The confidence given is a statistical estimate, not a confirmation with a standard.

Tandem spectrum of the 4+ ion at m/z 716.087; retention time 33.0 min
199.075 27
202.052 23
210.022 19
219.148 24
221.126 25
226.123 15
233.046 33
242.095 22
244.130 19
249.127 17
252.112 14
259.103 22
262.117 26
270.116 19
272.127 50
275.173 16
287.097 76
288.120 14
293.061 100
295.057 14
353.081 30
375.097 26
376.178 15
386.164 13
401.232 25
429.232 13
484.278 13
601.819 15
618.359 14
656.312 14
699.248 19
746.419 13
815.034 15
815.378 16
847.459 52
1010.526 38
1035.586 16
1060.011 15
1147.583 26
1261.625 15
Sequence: GDVFTC[+57.0215]SVM[+15.9949]HEALHNHYTQK[+27.9949]SISR
How sure: long shot
Competing matches: GDVFTC[+57.0215]SVM[+15.9949]HEALHNHYTQKS[+27.9949]ISR [long shot]; GDVFTC[+57.0215]SVM[+15.9949]HEALHNHYTQKSIS[+27.9949]R [long shot]
Positional isomers that this scan does not fully resolve.
Precursor neutral mass: 2860.319 Da
Peak assignments for the first candidate: 847.459 is y7; 272.127 is b3; 1010.526 is y8; 1147.583 is y9; 244.130 is a3; 1261.625 is y10; 815.034 is y20^3+; 618.359 is y5; 746.419 is y6

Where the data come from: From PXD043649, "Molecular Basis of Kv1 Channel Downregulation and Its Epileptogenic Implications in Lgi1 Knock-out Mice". In terms of species, the sample is from Mus musculus. Sample conditions: extract: anti-Kv1.2 immunoprecipitate (CHAPS-solubilised). Proteins were subjected to digestion with trypsin. Mass spectrometer used: Q Exactive.